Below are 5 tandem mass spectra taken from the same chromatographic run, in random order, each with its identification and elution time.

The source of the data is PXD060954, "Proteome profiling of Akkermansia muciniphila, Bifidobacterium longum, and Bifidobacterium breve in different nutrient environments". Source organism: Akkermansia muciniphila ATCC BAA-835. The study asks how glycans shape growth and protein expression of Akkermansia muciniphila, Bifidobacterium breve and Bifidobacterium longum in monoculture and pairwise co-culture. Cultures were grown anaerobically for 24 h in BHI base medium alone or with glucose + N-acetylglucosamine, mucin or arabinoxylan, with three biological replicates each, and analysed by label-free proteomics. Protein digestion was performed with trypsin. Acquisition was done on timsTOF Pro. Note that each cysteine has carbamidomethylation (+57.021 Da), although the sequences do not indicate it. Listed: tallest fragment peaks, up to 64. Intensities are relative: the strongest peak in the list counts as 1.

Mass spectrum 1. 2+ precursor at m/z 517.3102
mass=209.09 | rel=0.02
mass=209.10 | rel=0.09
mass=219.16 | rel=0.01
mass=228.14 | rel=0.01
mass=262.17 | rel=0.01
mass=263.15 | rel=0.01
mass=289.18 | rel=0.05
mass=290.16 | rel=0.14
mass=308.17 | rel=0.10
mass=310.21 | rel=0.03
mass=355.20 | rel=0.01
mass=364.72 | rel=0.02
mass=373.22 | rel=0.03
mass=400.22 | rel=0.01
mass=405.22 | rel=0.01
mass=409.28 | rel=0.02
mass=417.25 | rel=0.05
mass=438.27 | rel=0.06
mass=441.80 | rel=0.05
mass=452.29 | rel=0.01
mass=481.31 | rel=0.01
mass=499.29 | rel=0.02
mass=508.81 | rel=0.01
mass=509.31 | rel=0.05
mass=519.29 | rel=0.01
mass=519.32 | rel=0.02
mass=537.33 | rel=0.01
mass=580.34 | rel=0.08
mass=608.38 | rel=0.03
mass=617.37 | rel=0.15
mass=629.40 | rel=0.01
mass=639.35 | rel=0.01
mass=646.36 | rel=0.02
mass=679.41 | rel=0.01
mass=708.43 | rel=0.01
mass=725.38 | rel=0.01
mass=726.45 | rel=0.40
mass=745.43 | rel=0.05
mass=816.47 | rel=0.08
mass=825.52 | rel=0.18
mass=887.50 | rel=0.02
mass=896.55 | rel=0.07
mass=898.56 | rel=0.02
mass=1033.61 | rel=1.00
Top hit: HAVPLVQAAK
Reliability: firm, 99%
Labelled peaks: 209.10 b2, 228.14 VQ internal, 289.18 y3, 290.16 b3-H2O, 308.17 b3, 310.21 VPL internal, 373.22 b7^2, 400.22 y4-NH3, 409.28 VPLV internal, 417.25 y4, 438.27 PLVQ internal, 499.29 y5-NH3, 509.31 PLVQA internal, 580.34 PLVQAA internal, 617.37 b6, 629.40 y6, 726.45 y7, 745.43 b7, 816.47 b8, 825.52 y8, 887.50 b9, 896.55 y9, 1033.61 prec
Recorded at 10.5 min

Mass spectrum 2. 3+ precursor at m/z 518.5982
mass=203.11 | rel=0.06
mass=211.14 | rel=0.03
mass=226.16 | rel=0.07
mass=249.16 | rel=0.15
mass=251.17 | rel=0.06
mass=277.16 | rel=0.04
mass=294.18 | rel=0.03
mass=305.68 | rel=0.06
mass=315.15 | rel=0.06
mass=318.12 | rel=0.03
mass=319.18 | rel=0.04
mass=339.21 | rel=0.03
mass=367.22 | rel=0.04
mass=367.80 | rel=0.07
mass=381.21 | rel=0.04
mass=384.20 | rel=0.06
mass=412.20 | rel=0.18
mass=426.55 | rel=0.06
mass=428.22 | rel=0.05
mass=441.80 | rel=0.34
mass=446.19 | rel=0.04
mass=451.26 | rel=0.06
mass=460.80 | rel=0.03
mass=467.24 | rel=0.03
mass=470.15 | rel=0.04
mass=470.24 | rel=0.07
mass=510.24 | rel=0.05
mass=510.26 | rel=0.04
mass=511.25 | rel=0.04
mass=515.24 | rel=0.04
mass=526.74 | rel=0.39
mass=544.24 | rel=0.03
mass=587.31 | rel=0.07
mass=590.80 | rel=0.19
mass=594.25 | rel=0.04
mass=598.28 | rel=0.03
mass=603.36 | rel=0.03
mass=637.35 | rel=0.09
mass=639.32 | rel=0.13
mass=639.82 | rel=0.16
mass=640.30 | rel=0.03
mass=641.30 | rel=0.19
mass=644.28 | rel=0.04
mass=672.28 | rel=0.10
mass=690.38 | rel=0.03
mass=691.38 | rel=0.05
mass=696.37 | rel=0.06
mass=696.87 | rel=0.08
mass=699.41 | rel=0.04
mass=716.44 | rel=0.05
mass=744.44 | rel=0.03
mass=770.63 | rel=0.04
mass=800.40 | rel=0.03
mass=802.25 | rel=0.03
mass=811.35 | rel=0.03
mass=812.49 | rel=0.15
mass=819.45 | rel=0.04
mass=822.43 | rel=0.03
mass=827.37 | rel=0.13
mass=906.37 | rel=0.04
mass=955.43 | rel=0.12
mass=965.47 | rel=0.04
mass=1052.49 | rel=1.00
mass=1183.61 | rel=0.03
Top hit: YLPKPGAWMESFK
Reliability: firm, 99%
Labelled peaks: 211.14 LP internal, 249.16 a2, 277.16 b2, 294.18 y2, 381.21 y3, 412.20 PGAW internal, 426.55 y11^3, 510.26 y4, 526.74 y9^2, 590.80 y10^2, 637.35 PKPGAW internal, 639.32 y11^2, 639.82 y11^2+i, 641.30 y5, 672.28 PGAWME internal, 827.37 y6, 955.43 y8, 1052.49 y9
Recorded at 19.2 min

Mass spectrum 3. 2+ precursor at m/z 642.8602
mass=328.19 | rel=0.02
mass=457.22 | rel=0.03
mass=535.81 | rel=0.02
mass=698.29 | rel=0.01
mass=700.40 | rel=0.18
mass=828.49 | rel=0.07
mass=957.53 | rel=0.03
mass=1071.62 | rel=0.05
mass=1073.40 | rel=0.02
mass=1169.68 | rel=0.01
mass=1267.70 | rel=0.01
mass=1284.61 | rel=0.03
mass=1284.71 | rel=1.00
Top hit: DVLEKPEVISR
Reliability: firm, 99%
Labelled peaks: 328.19 b3, 457.22 b4, 535.81 y9^2, 700.40 y6, 828.49 y7, 957.53 y8, 1169.68 y10, 1284.71 prec
Recorded at 12.8 min

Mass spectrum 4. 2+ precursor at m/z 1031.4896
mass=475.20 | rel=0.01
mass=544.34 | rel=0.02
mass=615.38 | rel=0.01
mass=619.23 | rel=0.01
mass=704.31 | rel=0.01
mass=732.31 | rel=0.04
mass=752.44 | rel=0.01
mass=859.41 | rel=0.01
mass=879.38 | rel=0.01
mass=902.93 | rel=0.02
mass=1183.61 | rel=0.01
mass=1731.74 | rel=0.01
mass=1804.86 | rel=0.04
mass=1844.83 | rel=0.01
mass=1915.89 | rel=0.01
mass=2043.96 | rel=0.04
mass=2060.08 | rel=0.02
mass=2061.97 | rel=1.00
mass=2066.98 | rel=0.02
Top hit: WASCNIFSTQDHAAAAIAK
Reliability: firm, 99%
Labelled peaks: 544.34 y6, 615.38 y7, 619.23 b5, 704.31 a6, 732.31 b6, 752.44 y8, 859.41 y16^2, 879.38 b7, 902.93 y17^2, 1183.61 y12, 1731.74 b16, 1804.86 y17, 1844.83 b17, 1915.89 b18, 2061.97 prec
Recorded at 17.0 min

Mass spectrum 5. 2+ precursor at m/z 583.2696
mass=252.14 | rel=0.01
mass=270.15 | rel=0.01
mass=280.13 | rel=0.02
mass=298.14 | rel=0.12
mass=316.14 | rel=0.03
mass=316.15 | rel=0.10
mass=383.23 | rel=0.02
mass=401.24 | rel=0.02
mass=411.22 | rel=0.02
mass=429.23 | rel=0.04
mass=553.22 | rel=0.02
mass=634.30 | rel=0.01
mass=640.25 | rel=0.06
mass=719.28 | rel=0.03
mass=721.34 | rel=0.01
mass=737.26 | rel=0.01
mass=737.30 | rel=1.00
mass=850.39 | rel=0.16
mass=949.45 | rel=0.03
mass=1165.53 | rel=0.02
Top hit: ESVLPSSCMR
Reliability: firm, 99%
Labelled peaks: 298.14 b3-H2O, 316.15 b3, 401.24 a4, 411.22 b4-H2O, 429.23 b4, 553.22 y4, 640.25 y5, 737.30 y6, 850.39 y7, 949.45 y8, 1165.53 prec
Recorded at 12.9 min